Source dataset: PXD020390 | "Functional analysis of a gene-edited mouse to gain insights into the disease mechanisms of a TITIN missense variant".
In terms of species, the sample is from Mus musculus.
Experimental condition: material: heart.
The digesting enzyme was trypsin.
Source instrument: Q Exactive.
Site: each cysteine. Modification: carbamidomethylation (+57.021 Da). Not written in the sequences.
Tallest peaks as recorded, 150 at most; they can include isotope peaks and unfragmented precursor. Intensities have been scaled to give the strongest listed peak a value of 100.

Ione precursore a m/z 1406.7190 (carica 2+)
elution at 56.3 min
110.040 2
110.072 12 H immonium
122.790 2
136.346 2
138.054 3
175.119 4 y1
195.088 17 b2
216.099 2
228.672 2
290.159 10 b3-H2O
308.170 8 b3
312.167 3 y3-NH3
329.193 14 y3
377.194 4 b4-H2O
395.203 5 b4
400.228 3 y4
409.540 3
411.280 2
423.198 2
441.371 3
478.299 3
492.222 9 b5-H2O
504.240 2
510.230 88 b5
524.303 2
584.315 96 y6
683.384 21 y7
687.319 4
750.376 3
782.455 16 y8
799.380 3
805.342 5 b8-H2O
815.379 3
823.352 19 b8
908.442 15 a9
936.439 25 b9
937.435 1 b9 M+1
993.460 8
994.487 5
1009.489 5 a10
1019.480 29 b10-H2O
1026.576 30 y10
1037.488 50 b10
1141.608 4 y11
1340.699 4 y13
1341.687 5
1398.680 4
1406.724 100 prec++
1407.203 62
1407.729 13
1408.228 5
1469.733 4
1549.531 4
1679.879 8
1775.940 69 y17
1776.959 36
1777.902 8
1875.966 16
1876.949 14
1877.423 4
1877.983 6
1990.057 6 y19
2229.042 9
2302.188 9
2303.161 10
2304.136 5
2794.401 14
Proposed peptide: HGLSDPSEITPPIQAQDMIVVPSAPGR (prob. 99%)
Modified residues: none | Calculated monoisotopic mass: 2811.4225 Da | Intensity explained: 70% | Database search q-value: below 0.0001 | From protein: Myomesin 2 (Myom2, Q14BI5) | Residues: 591-617 | Species: Mus musculus | Precursor neutral mass: 2811.423 Da | Residues the ladder does not order: H1-G2, P6-E8, P11-Q14, A15-Q16, M18-I19, P22-S23, P25-G26